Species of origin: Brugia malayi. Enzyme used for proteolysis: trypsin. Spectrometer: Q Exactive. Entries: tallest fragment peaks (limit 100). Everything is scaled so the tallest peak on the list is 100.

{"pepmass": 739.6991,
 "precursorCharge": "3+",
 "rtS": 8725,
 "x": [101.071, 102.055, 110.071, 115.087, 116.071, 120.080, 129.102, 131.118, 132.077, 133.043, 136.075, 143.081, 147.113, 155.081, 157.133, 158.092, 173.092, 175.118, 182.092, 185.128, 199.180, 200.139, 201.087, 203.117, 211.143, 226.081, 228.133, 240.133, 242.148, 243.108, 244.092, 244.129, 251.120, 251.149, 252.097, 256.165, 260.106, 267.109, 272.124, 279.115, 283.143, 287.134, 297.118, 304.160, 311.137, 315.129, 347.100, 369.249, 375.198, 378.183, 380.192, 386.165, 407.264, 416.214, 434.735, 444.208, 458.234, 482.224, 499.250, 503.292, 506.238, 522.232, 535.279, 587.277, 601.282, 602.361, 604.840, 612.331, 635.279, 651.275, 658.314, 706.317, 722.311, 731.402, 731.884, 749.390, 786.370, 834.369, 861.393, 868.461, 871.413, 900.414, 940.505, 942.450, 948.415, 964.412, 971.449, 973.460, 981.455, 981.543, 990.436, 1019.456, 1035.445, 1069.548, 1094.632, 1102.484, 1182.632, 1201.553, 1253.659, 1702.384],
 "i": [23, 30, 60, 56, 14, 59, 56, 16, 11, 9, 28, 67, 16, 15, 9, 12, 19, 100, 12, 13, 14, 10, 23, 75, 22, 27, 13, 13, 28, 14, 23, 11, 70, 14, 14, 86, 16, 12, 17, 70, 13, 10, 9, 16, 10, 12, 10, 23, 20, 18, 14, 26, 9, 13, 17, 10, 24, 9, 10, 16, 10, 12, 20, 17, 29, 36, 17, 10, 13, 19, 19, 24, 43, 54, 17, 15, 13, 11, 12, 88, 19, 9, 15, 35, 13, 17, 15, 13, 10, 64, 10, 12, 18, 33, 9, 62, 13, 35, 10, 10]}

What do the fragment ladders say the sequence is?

The neutral mass of the precursor (m/z 739.6991, 3+) is 2216.075 Da.

y series, reading in from the C-terminus, initial value water plus a proton (19.018):
y1 175.118: +156.100 = R
y2 304.160: +129.042 = E
y3 375.198: +71.038 = A
y4 522.232: +147.034 = M(+15.99)
y5 651.275: +129.043 = E
y6 722.311: +71.036 = A
y8 964.412: +242.101 = maybe N + Q; order not shown
y9 1035.445: +71.033 = A
Subtract the last y ion from the whole peptide (MH+): 1181.64 = an open gap

Stepping through the b ions from the N-terminus, beginning from a proton (1.007):
b2 143.081: +142.074 = a gap consistent with A + A
b3 256.165: +113.084 = L/I
b4 369.249: +113.084 = L/I
b ion 940.505: +571.256 = an open gap
b ion 1069.548: +129.043 = E
b ion 1182.632: +113.084 = L/I
b ion 1253.659: +71.027 = A

The steps fix {142.074}LL{571.256}ELA{242.101}AEM[+15.9949]AER, where a mass stands for residues that they leave open. Leu and Ile weigh the same, so both are written L.

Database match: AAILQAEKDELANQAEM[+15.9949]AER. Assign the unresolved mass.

142.074: AA, 142.074 by calculation
571.256: QAEKD, 571.260 by calculation
242.101: NQ, 242.102 by calculation
Calculated mass 2216.074 Da; observed 2216.075 Da.

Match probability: 99%
Annotation: y1 at 175.118, y2 at 304.160, y3 at 375.198, y4 at 522.232, y5 at 651.275, y6 at 722.311, y8 at 964.412, y9 at 1035.445, y17²⁺ at 981.455, b2 at 143.081, b3 at 256.165, b4 at 369.249, b9 at 940.505, b10 at 1069.548, b10²⁺ at 535.279, b11 at 1182.632, b12 at 1253.659, y1-NH3 at 158.092, y2-NH3 at 287.134, y4-CH4SO at 458.234, y5-CH4SO at 587.277, y6-CH4SO at 658.314, y7-CH4SO at 786.370, y8-CH4SO at 900.414, y9-CH4SO at 971.449, a2 at 115.087, int. AEKD at 444.208, imm Q at 101.071, imm E at 102.055